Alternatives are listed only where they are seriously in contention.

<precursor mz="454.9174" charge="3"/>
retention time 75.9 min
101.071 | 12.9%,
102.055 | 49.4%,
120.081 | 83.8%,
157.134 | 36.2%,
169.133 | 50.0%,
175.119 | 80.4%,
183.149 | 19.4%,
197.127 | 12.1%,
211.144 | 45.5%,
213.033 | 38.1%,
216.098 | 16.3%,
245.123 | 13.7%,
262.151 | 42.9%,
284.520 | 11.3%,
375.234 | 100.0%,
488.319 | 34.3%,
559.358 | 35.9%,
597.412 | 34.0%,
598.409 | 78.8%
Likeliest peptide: LFQSGAAEAILSR, good
PTMs: none
Elemental formula: C60H99N17O19
Error: +0.0 ppm
Bond coverage: 5 of 12
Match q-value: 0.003
Peaks accounted for:
101.071 | 12.9% Q immonium,
102.055 | 49.4% E immonium,
120.081 | 83.8% F immonium,
157.134 | 36.2% unassigned,
169.133 | 50.0% unassigned,
175.119 | 80.4% y1,
183.149 | 19.4% unassigned,
197.127 | 12.1% unassigned,
211.144 | 45.5% unassigned,
213.033 | 38.1% unassigned,
216.098 | 16.3% internal QS,
245.123 | 13.7% y2-NH3,
262.151 | 42.9% y2,
284.520 | 11.3% unassigned,
375.234 | 100.0% y3,
488.319 | 34.3% y4,
559.358 | 35.9% y5,
597.412 | 34.0% unassigned,
598.409 | 78.8% unassigned

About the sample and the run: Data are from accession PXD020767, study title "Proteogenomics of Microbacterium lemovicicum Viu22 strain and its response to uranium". Sample source (organism): Microbacterium sp. LEw-1055. Recorded for this sample: strain: Viu22. Protease: trypsin. Which instrument? Q Exactive HF.